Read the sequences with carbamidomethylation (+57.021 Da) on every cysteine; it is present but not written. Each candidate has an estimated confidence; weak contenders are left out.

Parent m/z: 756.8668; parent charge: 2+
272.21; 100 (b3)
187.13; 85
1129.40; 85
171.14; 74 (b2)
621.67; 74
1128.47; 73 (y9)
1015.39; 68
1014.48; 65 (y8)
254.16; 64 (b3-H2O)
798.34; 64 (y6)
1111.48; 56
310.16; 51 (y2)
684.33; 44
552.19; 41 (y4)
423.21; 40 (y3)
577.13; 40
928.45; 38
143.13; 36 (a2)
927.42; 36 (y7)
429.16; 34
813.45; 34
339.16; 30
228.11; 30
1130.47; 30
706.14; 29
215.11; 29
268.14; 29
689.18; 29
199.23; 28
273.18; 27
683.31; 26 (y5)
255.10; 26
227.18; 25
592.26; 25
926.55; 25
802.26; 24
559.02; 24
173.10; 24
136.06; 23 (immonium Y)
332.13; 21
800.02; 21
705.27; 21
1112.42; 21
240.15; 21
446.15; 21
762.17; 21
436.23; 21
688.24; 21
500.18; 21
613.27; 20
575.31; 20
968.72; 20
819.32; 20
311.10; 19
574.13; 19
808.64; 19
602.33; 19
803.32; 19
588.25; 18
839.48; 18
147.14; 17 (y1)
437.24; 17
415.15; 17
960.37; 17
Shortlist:
* VATLNSEDMEIYK [high]
Calculated mass: 1511.7178 Da; Intensity explained: 33%; Bonds covered: 11 of 12; Protein match: Sulfotransferase (Tery_1486, Q115Q0); Species: Trichodesmium erythraeum; Precursor neutral mass: 1511.719 Da; Stretches of unproven order: V1-A2

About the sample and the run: Sampled organism(s): Trichodesmium erythraeum IMS101. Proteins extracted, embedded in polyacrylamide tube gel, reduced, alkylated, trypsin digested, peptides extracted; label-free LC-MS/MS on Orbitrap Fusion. Conditions of this sample: strain: IMS101. Peptides were produced with trypsin as the protease. The measurements were made on Orbitrap Fusion. The fragment scans are low resolution (about ±0.5 m/z).